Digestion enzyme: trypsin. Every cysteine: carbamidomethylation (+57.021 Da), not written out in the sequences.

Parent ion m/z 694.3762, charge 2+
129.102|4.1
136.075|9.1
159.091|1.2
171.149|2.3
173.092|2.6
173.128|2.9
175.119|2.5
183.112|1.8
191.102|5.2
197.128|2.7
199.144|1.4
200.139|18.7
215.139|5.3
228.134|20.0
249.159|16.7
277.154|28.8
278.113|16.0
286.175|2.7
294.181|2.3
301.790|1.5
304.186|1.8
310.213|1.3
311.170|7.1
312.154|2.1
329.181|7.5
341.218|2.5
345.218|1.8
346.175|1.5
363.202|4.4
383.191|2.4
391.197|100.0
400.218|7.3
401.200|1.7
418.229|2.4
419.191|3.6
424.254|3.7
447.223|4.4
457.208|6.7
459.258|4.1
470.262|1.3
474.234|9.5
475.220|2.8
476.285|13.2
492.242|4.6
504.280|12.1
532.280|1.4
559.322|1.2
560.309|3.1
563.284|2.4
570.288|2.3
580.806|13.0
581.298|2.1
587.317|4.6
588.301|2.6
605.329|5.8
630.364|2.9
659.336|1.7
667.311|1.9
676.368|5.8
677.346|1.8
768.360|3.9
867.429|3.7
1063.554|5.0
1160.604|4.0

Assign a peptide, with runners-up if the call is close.
NIPPVVTSGYNAR
Confidence: 90%
Other contenders: none

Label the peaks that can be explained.
136.075 imm(Y) | 175.119 y1 | 200.139 a2 | 228.134 b2 | 294.181 PPV internal | 504.280 b5-17 | 532.280 y10^2+ | 580.806 y11^2+ | 667.311 y6 | 768.360 y7 | 867.429 y8 | 1063.554 y10 | 1160.604 y11

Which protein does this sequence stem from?
Dienelactone hydrolase domain-containing protein (SMACR_05023, A0A8S9A2Q1), residues 93 to 105.

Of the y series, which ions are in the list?
y1, y6, y7, y8, y10 and y11.